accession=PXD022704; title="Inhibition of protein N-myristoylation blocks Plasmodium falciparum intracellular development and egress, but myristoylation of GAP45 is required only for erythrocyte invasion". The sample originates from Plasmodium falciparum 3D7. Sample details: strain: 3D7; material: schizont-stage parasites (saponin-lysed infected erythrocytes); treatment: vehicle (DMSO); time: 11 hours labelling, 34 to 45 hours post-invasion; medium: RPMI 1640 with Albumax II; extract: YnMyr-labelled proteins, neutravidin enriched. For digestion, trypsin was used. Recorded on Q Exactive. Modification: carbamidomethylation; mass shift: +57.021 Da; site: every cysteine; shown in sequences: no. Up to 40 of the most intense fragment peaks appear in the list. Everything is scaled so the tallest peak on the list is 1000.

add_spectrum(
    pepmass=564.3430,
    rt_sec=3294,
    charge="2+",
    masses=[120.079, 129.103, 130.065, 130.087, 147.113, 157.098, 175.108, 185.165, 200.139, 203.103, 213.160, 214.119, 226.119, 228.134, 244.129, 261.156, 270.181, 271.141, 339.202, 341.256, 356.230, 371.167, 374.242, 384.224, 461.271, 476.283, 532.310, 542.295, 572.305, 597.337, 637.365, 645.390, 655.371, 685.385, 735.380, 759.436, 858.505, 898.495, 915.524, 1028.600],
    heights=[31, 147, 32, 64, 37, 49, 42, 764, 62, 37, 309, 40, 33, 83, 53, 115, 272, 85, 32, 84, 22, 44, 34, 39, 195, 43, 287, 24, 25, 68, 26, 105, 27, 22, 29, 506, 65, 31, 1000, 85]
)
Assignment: VLGVNIASLNK 99%
Mods: none; Backbone bonds with an ion: 10 of 10; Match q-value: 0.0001; Stretches of unproven order: none
Peak annotations: y1-H2O 129.103 | y1-NH3 130.087 | y1 147.113 | int(GV) 157.098 | a2 185.165 | int(NI-CO) 200.139 | b2 213.160 | int(VN) 214.119 | int(NI) 228.134 | y2-NH3 244.129 | y2 261.156 | b3 270.181 | int(GVN) 271.141 | y3-H2O 356.230 | y3 374.242 | int(LGVN) 384.224 | y4 461.271 | y5 532.310 | y6 645.390 | y7 759.436 | y8 858.505 | y9-NH3 898.495 | y9 915.524 | y10 1028.600